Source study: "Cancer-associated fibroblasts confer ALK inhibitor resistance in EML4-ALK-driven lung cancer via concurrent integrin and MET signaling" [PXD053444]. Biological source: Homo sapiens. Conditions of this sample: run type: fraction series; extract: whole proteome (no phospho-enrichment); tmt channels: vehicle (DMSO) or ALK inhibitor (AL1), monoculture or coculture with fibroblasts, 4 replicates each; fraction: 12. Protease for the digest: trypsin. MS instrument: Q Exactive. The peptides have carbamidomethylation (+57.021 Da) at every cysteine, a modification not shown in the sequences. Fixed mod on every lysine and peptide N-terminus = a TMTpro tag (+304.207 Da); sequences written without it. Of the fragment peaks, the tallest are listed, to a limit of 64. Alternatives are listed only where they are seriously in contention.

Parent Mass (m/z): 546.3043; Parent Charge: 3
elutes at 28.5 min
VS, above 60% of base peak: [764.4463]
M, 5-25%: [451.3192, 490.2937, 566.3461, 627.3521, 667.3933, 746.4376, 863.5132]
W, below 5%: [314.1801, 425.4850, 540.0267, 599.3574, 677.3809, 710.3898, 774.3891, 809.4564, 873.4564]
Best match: GAGHM(ox)VPTDK
Conf.: 0.99
Mods: oxidation on M5
Calculated monoisotopic mass: 1635.8900 Da
Error: +0.7 ppm
Intensity explained: 97%
Protein's organism: Homo sapiens
Precursor neutral mass: 1635.891 Da
Order taken from the database: G1-G3
Peak assignments: 451.3192 -> y1; 566.3461 -> y2; 667.3933 -> y3; 764.4463 -> y4; 863.5132 -> y5; 490.2937 -> b3; 627.3521 -> b4; 314.1801 -> b4^2; 774.3891 -> b5; 873.4564 -> b6; 746.4376 -> y4-H2O; 710.3898 -> b5-CH4SO; 809.4564 -> b6-CH4SO; 599.3574 -> a4